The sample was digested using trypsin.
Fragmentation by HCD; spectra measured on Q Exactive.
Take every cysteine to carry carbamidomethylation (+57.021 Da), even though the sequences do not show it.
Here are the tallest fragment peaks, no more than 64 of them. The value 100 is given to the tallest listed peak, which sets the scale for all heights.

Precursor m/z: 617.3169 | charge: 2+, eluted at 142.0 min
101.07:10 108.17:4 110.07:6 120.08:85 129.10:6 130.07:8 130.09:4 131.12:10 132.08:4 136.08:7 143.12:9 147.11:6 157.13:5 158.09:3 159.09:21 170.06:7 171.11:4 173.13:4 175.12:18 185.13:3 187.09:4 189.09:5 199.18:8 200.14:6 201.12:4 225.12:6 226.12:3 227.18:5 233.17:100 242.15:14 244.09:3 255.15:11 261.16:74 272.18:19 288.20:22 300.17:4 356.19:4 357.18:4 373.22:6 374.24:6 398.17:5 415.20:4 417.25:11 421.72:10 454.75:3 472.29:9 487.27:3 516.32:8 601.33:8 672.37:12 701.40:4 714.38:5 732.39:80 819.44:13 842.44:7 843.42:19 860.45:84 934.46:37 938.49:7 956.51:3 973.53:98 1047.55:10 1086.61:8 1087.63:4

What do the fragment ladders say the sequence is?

With m/z 617.3169 and charge 2+, the precursor has a neutral mass of 1232.619 Da.

y-ion ladder, read starting at the C-terminus, from H2O plus a proton (19.018):
y1 175.12: +156.10 = R
y3 373.22: +198.10 = perhaps P + T (order unknown)
y4 472.29: +99.07 = V
y5 601.33: +129.04 = E
y6 672.37: +71.04 = A
y7 819.44: +147.07 = F
y8 934.46: +115.02 = D
y9 1047.55: +113.09 = L/I
From the last y ion to the whole peptide (MH+): 186.08 = W

b-ion ladder, read starting at the N-terminus, from a single proton (1.007):
b2 300.17: +299.16 = perhaps L/I + W (order unknown)
b3 415.20: +115.03 = D

Together the steps give WLDFAEV[198.10]R, with each open stretch written as its mass. L is written for L/I.

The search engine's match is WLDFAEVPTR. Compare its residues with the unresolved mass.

198.10 Da is PT, whose residues add up to 198.100.
Whole peptide: calculated 1232.619 Da, measured 1232.619.

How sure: 0.98
Labelled peaks:
120.08,imm(F)
158.09,y1-NH3
159.09,imm(W)
175.12,y1
272.18,a2
300.17,b2
356.19,y3-NH3
373.22,y3
415.20,b3
472.29,y4
601.33,y5
672.37,y6
819.44,y7
934.46,y8
1047.55,y9